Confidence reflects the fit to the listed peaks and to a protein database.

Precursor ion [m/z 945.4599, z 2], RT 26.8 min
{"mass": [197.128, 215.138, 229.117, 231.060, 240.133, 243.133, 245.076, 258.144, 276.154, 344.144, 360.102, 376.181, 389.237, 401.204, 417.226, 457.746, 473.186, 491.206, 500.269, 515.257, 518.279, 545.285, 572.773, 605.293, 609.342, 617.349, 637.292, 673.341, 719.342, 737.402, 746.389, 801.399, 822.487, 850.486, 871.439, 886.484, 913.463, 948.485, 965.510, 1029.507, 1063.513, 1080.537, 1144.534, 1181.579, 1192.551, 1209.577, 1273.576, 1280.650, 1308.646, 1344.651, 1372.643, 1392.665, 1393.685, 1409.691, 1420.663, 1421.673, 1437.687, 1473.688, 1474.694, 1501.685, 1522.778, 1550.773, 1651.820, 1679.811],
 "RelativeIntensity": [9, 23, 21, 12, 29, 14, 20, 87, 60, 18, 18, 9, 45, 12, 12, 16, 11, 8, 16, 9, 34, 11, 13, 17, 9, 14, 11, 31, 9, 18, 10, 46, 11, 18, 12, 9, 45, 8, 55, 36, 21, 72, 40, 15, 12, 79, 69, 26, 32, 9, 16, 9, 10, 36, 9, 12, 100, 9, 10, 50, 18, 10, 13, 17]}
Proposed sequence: RLM[+15.9949]QQQLDDEVEIEK (secure)
Chemical formula: C78H132N22O30S
Backbone bonds with an ion: 11 of 14
Protein: ATP-dependent Clp protease ATP-binding subunit ClpX (clpX, A5FJ88)
Position in protein: 93-107
Protein's organism: Flavobacterium johnsoniae
Observed mass: 1888.905 Da
Annotated peaks: {"EI-CO internal": 215.138, "LD internal": 229.117, "DD internal": 231.060, "EI internal": 243.133, "DE internal": 245.076, "y2-H2O+": 258.144, "y2+": 276.154, "LDD internal": 344.144, "DDE internal": 360.102, "y3+": 389.237, "b3+": 417.226, "b7++": 457.746, "LDDE internal": 473.186, "y4-H2O+": 500.269, "b8++": 515.257, "y4+": 518.279, "b4+": 545.285, "b9++": 572.773, "b5-CH4SO+": 609.342, "y5+": 617.349, "b10++": 637.292, "b5+": 673.341, "b6-CH4SO+": 737.402, "y6+": 746.389, "b6+": 801.399, "b7-CH4SO+": 850.486, "precursor-CH4SO++": 913.463, "b8-CH4SO+": 965.510, "b8+": 1029.507, "b9-CH4SO+": 1080.537, "b9+": 1144.534, "b10-CH4SO+": 1209.577, "b10+": 1273.576, "b11-CH4SO+": 1308.646, "a11+": 1344.651, "b11+": 1372.643, "b12-CH4SO+": 1437.687, "y12+": 1473.688, "y12+ M+1": 1474.694, "b12+": 1501.685, "b13-CH4SO+": 1550.773, "b14-CH4SO+": 1679.811}

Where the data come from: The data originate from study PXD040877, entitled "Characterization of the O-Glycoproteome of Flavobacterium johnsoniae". organism=Flavobacterium johnsoniae UW101. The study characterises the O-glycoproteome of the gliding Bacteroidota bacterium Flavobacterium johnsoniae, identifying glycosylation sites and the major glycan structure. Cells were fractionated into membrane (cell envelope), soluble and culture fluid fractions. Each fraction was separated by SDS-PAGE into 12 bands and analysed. The sample: strain: UW101; material: soluble fraction; extract: SDS-PAGE gel bands, trypsin digest. Enzymatic digestion was performed using trypsin. Acquired on Orbitrap Fusion Lumos.